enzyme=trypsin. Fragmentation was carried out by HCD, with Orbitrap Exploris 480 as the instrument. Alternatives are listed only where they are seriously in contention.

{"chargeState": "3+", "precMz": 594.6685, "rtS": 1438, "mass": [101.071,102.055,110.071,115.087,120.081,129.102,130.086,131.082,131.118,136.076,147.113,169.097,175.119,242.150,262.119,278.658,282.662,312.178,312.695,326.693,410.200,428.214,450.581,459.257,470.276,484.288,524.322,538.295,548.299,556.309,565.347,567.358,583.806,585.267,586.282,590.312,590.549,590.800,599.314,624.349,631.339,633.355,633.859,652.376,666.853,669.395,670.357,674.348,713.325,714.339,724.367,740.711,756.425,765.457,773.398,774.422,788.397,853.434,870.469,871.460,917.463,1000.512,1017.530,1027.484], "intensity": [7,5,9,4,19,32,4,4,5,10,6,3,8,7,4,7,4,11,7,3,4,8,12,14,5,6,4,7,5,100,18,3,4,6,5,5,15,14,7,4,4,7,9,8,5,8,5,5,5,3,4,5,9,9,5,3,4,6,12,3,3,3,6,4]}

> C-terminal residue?
Lysine, K.

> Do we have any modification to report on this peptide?
None to report.

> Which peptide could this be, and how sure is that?
IQKNPALFNSLPPSQK
Estimated confidence: 0.99

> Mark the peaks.
147.113	y1
459.257	y4
556.309	y5
278.658	y5^2+
669.395	y6
756.425	y7
870.469	y8
1017.530	y9
242.150	b2
484.288	b4
652.376	b6
326.693	b6^2+
765.457	b7
129.102	y1-H2O
130.086	y1-NH3
538.295	y5-H2O
853.434	y8-NH3
1000.512	y9-NH3
282.662	b5-NH3^2+
548.299	b10-H2O^2+
169.097	int(PA)
262.119	int(FN)
101.071	immonium Q
120.081	immonium F
Probable co-eluting peptide: RAELEANQDYVRRTLEEGAR (4+), giving y1 175.119, b4 470.276, b5 599.314, b6 670.357, y6 674.348, b9 1027.484